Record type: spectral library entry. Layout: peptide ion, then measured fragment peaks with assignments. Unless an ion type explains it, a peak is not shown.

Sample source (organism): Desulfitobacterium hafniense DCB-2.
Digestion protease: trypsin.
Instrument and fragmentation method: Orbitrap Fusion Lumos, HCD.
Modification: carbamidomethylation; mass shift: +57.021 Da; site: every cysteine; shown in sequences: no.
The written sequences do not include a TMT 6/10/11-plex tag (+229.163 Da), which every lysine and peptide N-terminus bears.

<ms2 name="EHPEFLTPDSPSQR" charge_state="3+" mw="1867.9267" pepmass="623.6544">
<MZ>110.072 120.082 157.099 175.121 185.094 199.109 213.089 227.105 230.172 235.121 248.642 286.154 295.143 297.169 300.122 303.180 313.153 331.221 359.216 361.691 374.174 390.213 393.694 435.226 468.281 470.240 478.270 487.266 491.767 496.277 533.287 556.289 557.273 574.299 593.330 671.316 672.301 689.327 694.378 722.374 768.369 769.355 786.380 841.448 869.442 887.428 954.532 982.522 1000.513 1065.565 1147.582</MZ>
<height>0.03 0.09 0.02 0.09 0.05 0.12 0.07 0.22 0.06 0.02 0.04 0.03 0.02 0.04 0.04 0.02 0.02 0.06 0.27 0.66 0.16 0.02 0.06 0.23 0.20 0.08 0.02 0.14 0.02 1.00 0.02 0.04 0.04 0.75 0.02 0.02 0.02 0.17 0.05 0.18 0.02 0.05 0.56 0.08 0.10 0.15 0.02 0.03 0.08 0.02 0.06</height>
<ion>"immonium H" "immonium F" "SP-CO internal" "y1" "SP internal" "TP internal" "PD internal" "PE internal" "tag ion" "HP internal" "b2++" "y2-NH3" "PSQ-H2O internal" "b3++" "PDS internal" "y2" "PSQ internal" "a1" "b1" "b4++" "PEF internal" "y3" "y7++" "b5++" "a2" "y4-NH3" "b2-H2O" "y4" "b6++" "b2" "b7-H2O++" "y5-H2O" "y5-NH3" "y5" "b3" "y6-H2O" "y6-NH3" "y6" "a4" "b4" "y7-H2O" "y7-NH3" "y7" "a5" "b5" "y8" "a6" "b6" "y9" "b7-H2O" "y10"</ion>
</ms2>
Est. probability: 0.99

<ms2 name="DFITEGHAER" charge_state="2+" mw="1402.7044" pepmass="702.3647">
<MZ>110.072 112.088 158.094 167.094 175.120 181.110 195.089 201.088 209.105 230.172 266.127 324.133 345.200 375.201 464.275 492.270 512.262 515.269 552.256 569.284 577.357 605.355 688.393 693.855 706.404 799.374 807.450 817.436 835.445 892.469 912.460 1001.534 1029.526 1059.529</MZ>
<height>0.78 0.07 0.08 0.17 0.75 0.07 0.23 0.06 0.14 0.58 0.16 0.06 0.74 0.10 0.28 0.58 0.08 0.09 0.07 0.59 0.11 0.32 0.10 0.07 0.25 0.21 0.11 0.09 0.34 1.00 0.12 0.12 0.14 0.76</height>
<ion>"immonium H" "immonium R-NH3" "y1-NH3" "GH-CO internal" "y1" "HA-CO internal" "GH internal" "AE internal" "HA internal" "tag ion" "GHA internal" "EGH internal" "b1" "y3" "a2" "b2" "y4" "b7++" "y5-NH3" "y5" "a3" "b3" "b4-H2O" "parent-NH3++" "b4" "y7" "a5" "b5-H2O" "b5" "b6" "y8" "a7" "b7" "y9"</ion>
</ms2>
Est. probability: 0.99

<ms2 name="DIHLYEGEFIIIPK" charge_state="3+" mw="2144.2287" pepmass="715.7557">
<MZ>110.072 120.082 136.077 230.172 233.166 237.170 261.162 293.115 298.176 345.200 354.719 376.279 430.290 436.251 458.285 473.332 500.772 529.283 567.349 586.417 593.805 595.345 667.339 667.841 699.501 708.429 871.493 1186.601</MZ>
<height>0.11 0.14 0.09 0.27 0.05 0.04 0.04 0.04 0.28 0.11 0.16 0.56 0.04 0.09 0.17 1.00 0.17 0.20 0.06 0.14 0.32 0.40 0.09 0.10 0.07 0.21 0.06 0.07</height>
<ion>"immonium H" "immonium F" "immonium Y" "tag ion" "FI-CO internal" "y2++" "FI internal" "YE internal" "b3++" "b1" "b4++" "y1" "a2" "b5++" "b2" "y2" "b6++" "b7++" "a3" "y3" "b8++" "b3" "b9++" "b9++ 13C" "y4" "b4" "b5" "b8"</ion>
</ms2>
Est. probability: 0.99

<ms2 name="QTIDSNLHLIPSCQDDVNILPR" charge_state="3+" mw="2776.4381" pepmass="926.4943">
<MZ>110.072 175.120 202.083 223.157 230.172 251.152 255.147 272.174 329.148 358.232 364.238 385.259 459.280 473.184 498.342 519.155 569.811 572.365 588.212 612.387 687.393 703.240 711.456 756.414 774.425 826.484 860.473 870.458 888.469 941.511 973.559 983.543 1001.554 1069.570 1110.621 1138.616 1229.599 1316.633 1395.681 1396.664 1413.687 1526.771 1639.858</MZ>
<height>0.77 0.04 0.03 0.06 0.11 0.07 0.06 0.11 0.03 0.08 0.03 0.06 0.08 0.04 0.03 0.02 0.20 0.10 0.04 0.04 0.26 0.08 0.28 0.05 0.16 0.17 0.12 0.09 1.00 0.06 0.22 0.03 0.94 0.04 0.03 0.05 0.04 0.08 0.05 0.03 0.71 0.09 0.05</height>
<ion>"immonium H" "y1" "SN internal" "LH-CO internal" "tag ion" "LH internal" "y2-NH3" "y2" "DVN internal" "b1" "LHL internal" "y3" "b2" "PSCQ internal" "y4" "CQDD internal" "b8++" "b3" "PSCQD internal" "y5" "b4" "PSCQDD internal" "y6" "b5-H2O" "b5" "y7" "a6" "b6-H2O" "b6" "y8" "a7" "b7-H2O" "b7" "y9" "a8" "b8" "y10" "y11" "y12-H2O" "y12-NH3" "y12" "y13" "y14"</ion>
</ms2>
Est. probability: 0.99

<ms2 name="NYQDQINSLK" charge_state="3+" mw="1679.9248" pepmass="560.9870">
<MZ>101.072 136.077 230.172 244.095 344.217 376.280 479.286 489.365 507.282 576.398 607.346 635.341 672.431 673.416 690.442 733.342 750.369 786.500 803.526 850.433 878.428</MZ>
<height>0.07 0.16 0.73 0.14 0.40 1.00 0.15 0.36 0.52 0.41 0.08 0.44 0.09 0.21 0.66 0.10 0.88 0.04 0.07 0.19 0.64</height>
<ion>"immonium Q" "immonium Y" "tag ion" "QD internal" "b1" "y1" "a2" "y2" "b2" "y3" "a3" "b3" "y4-H2O" "y4-NH3" "y4" "b4-NH3" "b4" "y5-NH3" "y5" "a5" "b5"</ion>
</ms2>
Est. probability: 0.99